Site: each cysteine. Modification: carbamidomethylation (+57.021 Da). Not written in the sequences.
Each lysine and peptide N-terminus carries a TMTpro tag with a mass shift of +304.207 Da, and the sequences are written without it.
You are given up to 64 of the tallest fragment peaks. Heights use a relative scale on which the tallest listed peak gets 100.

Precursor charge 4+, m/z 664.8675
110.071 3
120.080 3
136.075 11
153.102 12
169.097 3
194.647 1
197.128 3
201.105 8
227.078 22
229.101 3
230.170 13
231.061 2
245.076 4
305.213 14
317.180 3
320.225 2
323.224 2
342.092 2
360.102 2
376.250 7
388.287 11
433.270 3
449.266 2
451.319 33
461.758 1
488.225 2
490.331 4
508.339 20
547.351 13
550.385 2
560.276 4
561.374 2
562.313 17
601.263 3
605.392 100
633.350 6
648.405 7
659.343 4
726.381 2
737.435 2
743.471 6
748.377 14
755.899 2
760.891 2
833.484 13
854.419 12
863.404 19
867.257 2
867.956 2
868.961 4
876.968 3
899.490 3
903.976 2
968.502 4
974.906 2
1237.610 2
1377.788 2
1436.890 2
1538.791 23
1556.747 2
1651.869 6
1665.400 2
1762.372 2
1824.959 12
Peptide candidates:
* AGEADDEGGKLTAPMPGK (confidence 99%)
Modifications: only the fixed ones | Chemical formula: C96[13C]21H193N23[15N]6O37S | Matched intensity: 66% | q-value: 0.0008 | Termini: one end was not made by the enzyme
Annotation:
169.10 → int. AP
201.11 → int. PM-CO
229.10 → int. PM
231.06 → int. DD
245.08 → int. DE
305.21 → whole tag
342.09 → int. DDE-H2O
360.10 → int. DDE
376.25 → b1
433.27 → b2
451.32 → y1
490.33 → y2-H2O
508.34 → y2
547.35 → int. GGK
562.31 → b3
605.39 → y3
633.35 → b4
748.38 → b5
760.89 → b10-H2O++
833.48 → y5
863.40 → b6
867.96 → b12-H2O++
876.97 → b12++
903.98 → b13-NH3++
1538.79 → b10
1651.87 → b11

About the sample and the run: The proteins had been digested by trypsin. The measurements were made on Orbitrap Exploris 480. Fragment peaks have been charge-reduced to 1+ wherever their charge could be determined.